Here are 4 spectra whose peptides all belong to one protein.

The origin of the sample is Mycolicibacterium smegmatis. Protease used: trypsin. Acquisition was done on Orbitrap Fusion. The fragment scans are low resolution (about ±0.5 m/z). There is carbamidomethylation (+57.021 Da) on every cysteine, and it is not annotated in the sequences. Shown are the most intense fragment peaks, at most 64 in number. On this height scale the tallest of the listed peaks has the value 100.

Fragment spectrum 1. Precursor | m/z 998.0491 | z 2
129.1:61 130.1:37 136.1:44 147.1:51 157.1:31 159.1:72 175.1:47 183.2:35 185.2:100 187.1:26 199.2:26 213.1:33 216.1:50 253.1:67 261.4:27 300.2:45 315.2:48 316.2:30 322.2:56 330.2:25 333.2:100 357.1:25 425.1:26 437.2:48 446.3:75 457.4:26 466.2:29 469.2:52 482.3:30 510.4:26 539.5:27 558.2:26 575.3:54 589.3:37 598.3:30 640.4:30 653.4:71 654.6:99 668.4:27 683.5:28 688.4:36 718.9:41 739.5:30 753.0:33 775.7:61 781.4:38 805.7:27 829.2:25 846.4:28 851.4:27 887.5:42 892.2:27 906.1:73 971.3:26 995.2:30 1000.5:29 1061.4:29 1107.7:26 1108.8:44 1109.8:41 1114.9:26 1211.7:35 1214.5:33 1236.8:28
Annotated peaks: 129.1 [y1-H2O] | 147.1 [y1] | 157.1 [a2] | 159.1 [Imm-W] | 185.2 [b2] | 315.2 [y2-H2O] | 322.2 [b3] | 333.2 [y2] | 437.2 [b4] | 446.3 [y3] | 575.3 [y4] | 653.4 [b6] | 688.4 [y5] | 781.4 [b7] | 887.5 [y7] | 906.1 [y15++] | 1000.5 [y8] | 1214.5 [y10] | 1236.8 [b11]
Candidate peptides:
* LAHDTDKTILQAIELWK	confident

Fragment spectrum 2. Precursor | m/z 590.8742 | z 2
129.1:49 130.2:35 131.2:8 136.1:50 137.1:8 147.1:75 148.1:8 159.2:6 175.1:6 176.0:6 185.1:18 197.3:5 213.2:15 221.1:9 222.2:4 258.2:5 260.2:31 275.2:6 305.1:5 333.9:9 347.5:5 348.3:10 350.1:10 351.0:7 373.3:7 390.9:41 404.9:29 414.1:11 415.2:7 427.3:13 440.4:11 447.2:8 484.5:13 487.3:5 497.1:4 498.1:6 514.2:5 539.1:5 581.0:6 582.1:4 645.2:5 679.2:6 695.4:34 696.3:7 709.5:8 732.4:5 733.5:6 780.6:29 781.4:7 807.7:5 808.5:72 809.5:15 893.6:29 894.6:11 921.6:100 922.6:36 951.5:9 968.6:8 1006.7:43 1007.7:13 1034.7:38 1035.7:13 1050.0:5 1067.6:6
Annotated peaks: 129.1 [y1-H2O] | 147.1 [y1] | 185.1 [a2] | 213.2 [b2] | 260.2 [y2] | 348.3 [b6++] | 373.3 [y3] | 404.9 [b7++] | 427.3 [y7++] | 484.5 [b4] | 695.4 [b6] | 696.3 [b6 13C] | 808.5 [b7] | 809.5 [b7 13C] | 893.6 [a8] | 921.6 [b8] | 922.6 [b8 13C] | 968.6 [y8] | 1034.7 [b9] | 1035.7 [b9 13C] | 1067.6 [y9]
Candidate peptides:
* IVDRPNLLIK	confident

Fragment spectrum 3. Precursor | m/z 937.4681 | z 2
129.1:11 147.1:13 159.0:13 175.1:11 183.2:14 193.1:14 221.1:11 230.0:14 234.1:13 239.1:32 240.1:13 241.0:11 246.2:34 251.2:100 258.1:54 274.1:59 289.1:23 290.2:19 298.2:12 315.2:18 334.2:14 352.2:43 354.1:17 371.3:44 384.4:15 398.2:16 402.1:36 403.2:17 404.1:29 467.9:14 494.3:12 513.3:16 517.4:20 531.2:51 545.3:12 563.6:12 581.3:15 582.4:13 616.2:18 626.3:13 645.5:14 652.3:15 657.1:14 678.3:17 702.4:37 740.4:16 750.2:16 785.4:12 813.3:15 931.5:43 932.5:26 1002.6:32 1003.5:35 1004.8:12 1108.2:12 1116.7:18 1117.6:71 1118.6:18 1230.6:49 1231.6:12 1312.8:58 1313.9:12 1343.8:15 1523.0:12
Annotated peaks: 129.1 [y1-H2O] | 147.1 [y1] | 159.0 [Imm-W] | 246.2 [a2] | 274.1 [b2] | 289.1 [y3] | 402.1 [b3] | 404.1 [y4] | 513.3 [b4-H2O] | 517.4 [y5] | 531.2 [b4] | 616.2 [a5 or y12++] | 626.3 [b5-H2O] | 645.5 [y6] | 702.4 [y7] | 740.4 [b6-NH3] | 931.5 [y9] | 932.5 [y9 13C] | 1002.6 [y10] | 1117.6 [y11] | 1118.6 [y11 13C] | 1230.6 [y12] | 1231.6 [y12 13C] | 1343.8 [y13]
Candidate peptides:
* SWQELLDATQGQLDAAK	confident

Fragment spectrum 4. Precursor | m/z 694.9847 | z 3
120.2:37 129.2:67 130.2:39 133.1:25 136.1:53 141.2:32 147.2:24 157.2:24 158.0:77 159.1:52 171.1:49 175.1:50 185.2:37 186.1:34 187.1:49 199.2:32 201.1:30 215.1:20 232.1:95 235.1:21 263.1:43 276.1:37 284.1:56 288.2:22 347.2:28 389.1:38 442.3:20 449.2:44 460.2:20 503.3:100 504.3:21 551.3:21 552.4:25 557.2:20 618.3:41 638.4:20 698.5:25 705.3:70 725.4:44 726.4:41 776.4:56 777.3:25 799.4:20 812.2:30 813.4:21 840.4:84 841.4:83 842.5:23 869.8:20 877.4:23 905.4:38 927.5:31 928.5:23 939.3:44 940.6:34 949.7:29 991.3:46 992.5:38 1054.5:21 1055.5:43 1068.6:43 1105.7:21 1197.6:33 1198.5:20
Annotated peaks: 136.1 [Imm-Y] | 157.2 [y1-H2O] | 158.0 [a2] | 175.1 [y1] | 215.1 [y2-NH3] | 232.1 [y2] | 347.2 [y3] | 503.3 [y5] | 504.3 [y5 13C] | 557.2 [b5-NH3] | 618.3 [y6] | 705.3 [y7] | 776.4 [y8] | 777.3 [y8 13C] | 812.2 [y15++] | 869.8 [y16++] | 905.4 [y9] | 949.7 [y17++] | 1068.6 [y10] | 1197.6 [y11] | 1198.5 [y11 13C]
Candidate peptides:
* NACDLLAKEYEASDGVDGR	confident

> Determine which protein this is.
Transaldolase (tal, A0QWX9).

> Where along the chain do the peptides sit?
NACDLLAKEYEASDGVDGR (89-107), LAHDTDKTILQAIELWK (116-132), IVDRPNLLIK (133-142), SWQELLDATQGQLDAAK (354-370).

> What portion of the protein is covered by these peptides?
Out of 371 residues, 63; that is 17%.